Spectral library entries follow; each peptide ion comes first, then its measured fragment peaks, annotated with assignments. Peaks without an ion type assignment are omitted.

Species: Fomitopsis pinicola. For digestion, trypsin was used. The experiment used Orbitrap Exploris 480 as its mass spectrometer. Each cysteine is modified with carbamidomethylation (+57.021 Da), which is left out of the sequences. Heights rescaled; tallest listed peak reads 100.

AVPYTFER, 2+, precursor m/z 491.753
(120.081; 41) F immonium,
(136.076; 36) Y immonium,
(143.118; 86) a2,
(171.113; 16) b2,
(175.119; 58) y1,
(233.128; 59) int PY-CO,
(261.123; 21) int PY,
(397.697; 27) y6-H2O++,
(406.700; 26) y6++,
(451.234; 15) y3,
(552.276; 85) y4,
(679.336; 45) b6,
(715.339; 100) y5,
(812.393; 71) y6
How sure: 99%

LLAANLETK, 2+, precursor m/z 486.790
(129.102; 32) y1-H2O,
(130.087; 10) y1-NH3,
(147.112; 14) y1,
(199.180; 100) a2,
(227.176; 28) b2,
(248.161; 10) y2,
(257.124; 15) int AAN,
(359.195; 9) y3-H2O,
(604.329; 12) y5,
(675.372; 18) y6,
(746.406; 89) y7,
(859.487; 22) y8
How sure: 99%

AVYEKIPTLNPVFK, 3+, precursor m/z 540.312
(120.081; 58) F immonium,
(129.102; 94) y1-H2O,
(136.076; 49) Y immonium,
(143.118; 100) a2,
(147.113; 12) y1,
(171.113; 27) b2,
(294.179; 16) y2,
(421.206; 11) int YEK,
(490.304; 25) y4,
(534.295; 21) int YEKI,
(604.340; 15) y5,
(915.532; 81) y8,
(1028.622; 20) y9
How sure: 99%

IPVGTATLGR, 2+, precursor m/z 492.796
(169.133; 57) int PV-CO,
(175.119; 9) y1,
(183.150; 14) a2,
(197.128; 21) int PV,
(211.143; 20) b2,
(230.114; 4) int GTA,
(254.150; 8) int PVG,
(427.250; 6) y9-H2O++,
(436.254; 31) y9++,
(446.272; 6) y4,
(517.308; 9) y5,
(618.358; 9) y6,
(657.361; 7) y7-H2O,
(675.378; 100) y7,
(774.447; 50) y8,
(854.468; 3) y9-NH3,
(871.499; 24) y9
How sure: 99%